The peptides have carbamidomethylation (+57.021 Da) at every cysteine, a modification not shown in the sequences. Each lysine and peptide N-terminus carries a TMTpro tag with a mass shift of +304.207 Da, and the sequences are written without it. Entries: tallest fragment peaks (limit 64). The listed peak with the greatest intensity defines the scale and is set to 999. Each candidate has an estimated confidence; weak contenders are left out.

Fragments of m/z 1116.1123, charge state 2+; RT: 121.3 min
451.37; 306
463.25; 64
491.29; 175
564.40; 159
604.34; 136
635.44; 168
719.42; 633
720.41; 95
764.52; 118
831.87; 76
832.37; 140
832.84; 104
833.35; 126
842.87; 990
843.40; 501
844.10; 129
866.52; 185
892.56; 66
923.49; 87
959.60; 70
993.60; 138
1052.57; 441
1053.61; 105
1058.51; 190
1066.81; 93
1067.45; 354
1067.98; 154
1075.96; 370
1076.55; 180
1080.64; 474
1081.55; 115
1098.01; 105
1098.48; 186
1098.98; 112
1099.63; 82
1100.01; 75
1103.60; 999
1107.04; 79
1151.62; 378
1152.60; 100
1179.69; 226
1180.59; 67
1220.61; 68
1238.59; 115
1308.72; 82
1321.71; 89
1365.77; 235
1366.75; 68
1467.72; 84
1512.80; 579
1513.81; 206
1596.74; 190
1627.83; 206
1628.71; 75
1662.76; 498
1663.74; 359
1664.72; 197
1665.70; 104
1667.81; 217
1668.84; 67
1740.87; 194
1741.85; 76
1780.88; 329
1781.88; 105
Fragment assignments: 451.37 (y1+) | 564.40 (y2+) | 635.44 (y3+) | 764.52 (y4+) | 892.56 (y5+) | 993.60 (y6+) | 1080.64 (y7+) | 1179.69 (y8+) | 1308.72 (y9+) | 1365.77 (y10+) | 1512.80 (y11+) | 1627.83 (y12+) | 1740.87 (y13+) | 491.29 (b1+) | 604.34 (b2+) | 719.42 (b3+) | 866.52 (b4+) | 923.49 (b5+) | 1052.57 (b6+) | 1151.62 (b7+) | 1238.59 (b8+) | 1467.72 (b10+) | 1596.74 (b11+) | 1667.81 (b12+) | 1780.88 (b13+) | 1220.61 (b8-H2O+) | 1321.71 (b9-H2O+) | 463.25 (a1+) | 1107.04 (precursor-H2O++) | 720.41 (b3+ isotope) | 1053.61 (b6+ isotope) | 1081.55 (y7+ isotope) | 1152.60 (b7+ isotope) | 1180.59 (y8+ isotope) | 1366.75 (y10+ isotope) | 1513.81 (y11+ isotope) | 1628.71 (y12+ isotope) | 1668.84 (b12+ isotope) | 1741.85 (y13+ isotope) | 1781.88 (b13+ isotope)
Top hit: WLDFGEVSTQEALK (confident, 99%)
Mods: only the fixed ones; Molecular formula: C90[13C]14H161N19[15N]4O30; Mass error: -1.4 ppm; Share of listed intensity explained: 54%; Bond coverage: 13 of 13; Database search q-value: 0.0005; Protein match: Abasic site processing protein HMCES (HMCES, Q96FZ2); Observed mass: 2230.210 Da; Order taken from the database: none

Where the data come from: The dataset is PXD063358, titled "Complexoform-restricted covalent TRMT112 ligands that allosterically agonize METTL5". Sample from Homo sapiens. Recorded for this sample: strain: Ramos; material: cells; extract: streptavidin enrichment of probe-labelled proteins (protein-directed ABPP); method: TMT multiplex, MS3, Orbitrap; multiplexed conditions: DMSO or competitors FWG-1A, FWG-1B, FWG-2A, FWG-2B (50 µM, 3 h) followed by alkyne probes FWG-3A, FWG-3B, FWG-4A, FWG-4B (10 µM, 1 h); fraction: 08. Digestion of the proteins employed trypsin. Fragmentation = CID. MS2 resolution: low (0.5 m/z tolerance).